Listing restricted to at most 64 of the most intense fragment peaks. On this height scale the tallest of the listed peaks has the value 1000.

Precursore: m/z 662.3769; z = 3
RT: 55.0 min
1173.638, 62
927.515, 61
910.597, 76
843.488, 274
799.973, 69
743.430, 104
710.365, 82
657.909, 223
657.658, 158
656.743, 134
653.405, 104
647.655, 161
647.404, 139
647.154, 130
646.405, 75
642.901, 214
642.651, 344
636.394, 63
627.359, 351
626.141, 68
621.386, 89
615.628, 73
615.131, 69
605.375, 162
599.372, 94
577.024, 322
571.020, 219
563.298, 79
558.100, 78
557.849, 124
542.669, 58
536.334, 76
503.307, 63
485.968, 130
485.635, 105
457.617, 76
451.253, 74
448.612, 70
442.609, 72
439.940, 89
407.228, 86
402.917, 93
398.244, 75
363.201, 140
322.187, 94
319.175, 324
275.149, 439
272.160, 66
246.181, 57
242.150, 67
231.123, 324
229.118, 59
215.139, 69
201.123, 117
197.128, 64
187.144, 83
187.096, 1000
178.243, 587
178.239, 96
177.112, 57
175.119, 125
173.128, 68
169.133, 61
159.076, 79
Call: DAISLAIKDIKEAIEEVK (high)
Mods: none
Monoisotopic mass: 1984.1092 Da
Mass error: -0.2 ppm
Intensity explained: 8%
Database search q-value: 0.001
Taxon: Homo sapiens
Precursor neutral mass: 1984.109 Da
Order not fixed by the main ion series: D1-I3, A6-K8, I10-E16, V17-K18
Marked peaks: y15²⁺ (843.49) | y13²⁺ (743.43) | a2 (159.08) | y14²⁺ (799.97) | a3 (272.16) | y10 (1173.64) | b9 (927.52) | y2 (246.18)

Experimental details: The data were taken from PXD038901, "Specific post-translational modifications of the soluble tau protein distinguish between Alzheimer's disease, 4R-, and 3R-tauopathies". The biological source of the sample is Homo sapiens. Sample conditions: material: post mortem brain cortex. Digestion: trypsin. For these measurements the instrument was Orbitrap Fusion Lumos and fragmentation was done by HCD.